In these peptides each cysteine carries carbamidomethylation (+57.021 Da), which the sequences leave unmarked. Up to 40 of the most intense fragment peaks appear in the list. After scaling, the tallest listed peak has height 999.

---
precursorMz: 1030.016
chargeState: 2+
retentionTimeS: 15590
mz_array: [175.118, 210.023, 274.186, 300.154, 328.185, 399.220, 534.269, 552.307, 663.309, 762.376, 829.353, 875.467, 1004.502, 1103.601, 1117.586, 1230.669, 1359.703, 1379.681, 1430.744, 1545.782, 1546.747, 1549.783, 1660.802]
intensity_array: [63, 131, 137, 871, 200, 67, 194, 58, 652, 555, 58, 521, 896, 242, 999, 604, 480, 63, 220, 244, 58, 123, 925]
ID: ADLVDDAELLELVEMEVR
Chance of being right: 99%
Elemental formula: C88H147N21O33S
Calculated monoisotopic mass: 2058.0191 Da
Cleavages seen: 14 of 17
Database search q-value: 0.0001
Residues whose order the peaks leave open: A1-L3, M15-E16
Interpreted peaks: {"y1": 175.118, "y2": 274.186, "b3": 300.154, "int(DLV)": 328.185, "b4": 399.220, "y4": 534.269, "y5": 663.309, "y6": 762.376, "b8": 829.353, "y7": 875.467, "y8": 1004.502, "y9": 1117.586, "y10": 1230.669, "y11": 1359.703, "y12": 1430.744, "y13": 1545.782, "y14": 1660.802}

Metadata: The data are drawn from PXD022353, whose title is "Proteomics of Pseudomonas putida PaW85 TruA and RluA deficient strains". Species of origin: Pseudomonas putida KT2440. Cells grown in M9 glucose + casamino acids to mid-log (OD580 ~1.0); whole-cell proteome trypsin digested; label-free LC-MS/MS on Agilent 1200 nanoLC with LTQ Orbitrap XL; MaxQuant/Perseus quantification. Conditions of this sample: strain: PaW85 (KT2440 isogenic); material: whole cells; genotype: truA deletion; medium: M9 glucose + casamino acids; time: mid-log phase. Digest: trypsin. Mass spectrometer: LTQ Orbitrap XL.